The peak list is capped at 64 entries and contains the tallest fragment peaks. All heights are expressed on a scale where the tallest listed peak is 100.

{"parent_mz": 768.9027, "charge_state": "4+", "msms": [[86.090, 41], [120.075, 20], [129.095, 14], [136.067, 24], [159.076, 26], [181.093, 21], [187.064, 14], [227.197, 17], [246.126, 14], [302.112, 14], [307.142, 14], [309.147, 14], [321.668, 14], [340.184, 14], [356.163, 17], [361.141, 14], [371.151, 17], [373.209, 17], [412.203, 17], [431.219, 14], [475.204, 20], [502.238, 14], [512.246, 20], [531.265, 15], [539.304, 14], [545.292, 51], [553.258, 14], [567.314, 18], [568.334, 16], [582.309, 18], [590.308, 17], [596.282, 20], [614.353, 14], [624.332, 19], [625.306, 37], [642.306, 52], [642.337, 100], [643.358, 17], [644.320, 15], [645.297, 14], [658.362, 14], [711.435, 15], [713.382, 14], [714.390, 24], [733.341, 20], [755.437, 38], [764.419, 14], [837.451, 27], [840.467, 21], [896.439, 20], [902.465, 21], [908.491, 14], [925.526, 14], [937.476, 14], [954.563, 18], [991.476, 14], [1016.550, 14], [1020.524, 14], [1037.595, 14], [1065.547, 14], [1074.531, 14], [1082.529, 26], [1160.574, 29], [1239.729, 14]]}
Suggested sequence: GTKPFKPLEQLMGVFPAASGNFLPPSWR
Reliability: highly likely
Molecular formula: C145H218N36O36S; Mass error: -7.7 ppm; Explained intensity: 29%; Bonds covered: 8 of 27; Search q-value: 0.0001; Protein match: 5'-3' exoribonuclease 2 (XRN2, Q9H0D6); Taxon: Homo sapiens; Measured neutral mass: 3071.582 Da; Order taken from the database: G1-T2, K3-L11, M12-G13, V14-F15, P16-A18, S19-G20, N21-L23, P25-R28
Peaks accounted for: y5 = 642.337; y4 = 545.292; y5-NH3 = 625.306; y10 = 1160.574; b15^2 = 837.451; b2 = 159.076; b13^2 = 714.390; y5-H2O = 624.332; y8 = 1016.550; b11 = 1239.729; y5^2 = 321.668; p-H2O^4 = 764.419; b20-NH3^2 = 1020.524

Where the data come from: Sample origin: Homo sapiens. Recorded for this sample: strain: 201B7 induced pluripotent stem cell line (passage 32); material: cell lysate tryptic digest. Digestion protease: trypsin. Instrument = TripleTOF 5600.